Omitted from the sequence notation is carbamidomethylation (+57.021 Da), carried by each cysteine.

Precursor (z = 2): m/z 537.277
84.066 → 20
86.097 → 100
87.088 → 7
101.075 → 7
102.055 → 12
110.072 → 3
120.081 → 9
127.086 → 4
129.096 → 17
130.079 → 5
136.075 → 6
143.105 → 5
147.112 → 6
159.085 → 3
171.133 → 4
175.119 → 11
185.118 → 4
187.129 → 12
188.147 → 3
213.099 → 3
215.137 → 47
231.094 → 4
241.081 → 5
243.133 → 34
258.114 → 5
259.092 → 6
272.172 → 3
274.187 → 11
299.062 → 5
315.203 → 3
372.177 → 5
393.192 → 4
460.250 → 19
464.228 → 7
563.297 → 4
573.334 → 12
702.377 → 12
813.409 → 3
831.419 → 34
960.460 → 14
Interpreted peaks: y1 175.119 | y2 274.187 | y4 460.250 | y5 573.334 | y6 702.377 | y7 831.419 | y8 960.460 | b2 243.133 | b3 372.177 | y7-18 813.409 | a2 215.137 | internal EE-18 241.081 | internal EE 259.092 | imm L/I 86.097 | imm E 102.055
Sequence: IEEELGEVR
Estimated confidence: near certain, 99%
Molecular formula: C45H76N12O18; Calculated monoisotopic mass: 1072.5401 Da; Share of listed intensity explained: 68%; Neutral mass: 1072.539 Da

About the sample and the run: Sample species: Musa AAB Group. Fruit pulp proteomes of two plantain banana cultivars were followed from bunch emergence to maturity to study starch and sugar synthesis and breakdown. Five plants per cultivar were sampled repeatedly, one fruit per plant, at successive weeks after bunch emergence (6 to 12 weeks analysed by proteomics), combined with metabolite quantification and flux modelling. Conditions of this sample: material: fruit pulp; extract: phenol extraction, ammonium acetate precipitation, tryptic digest. Enzyme: trypsin. Spectra were acquired on Q Exactive.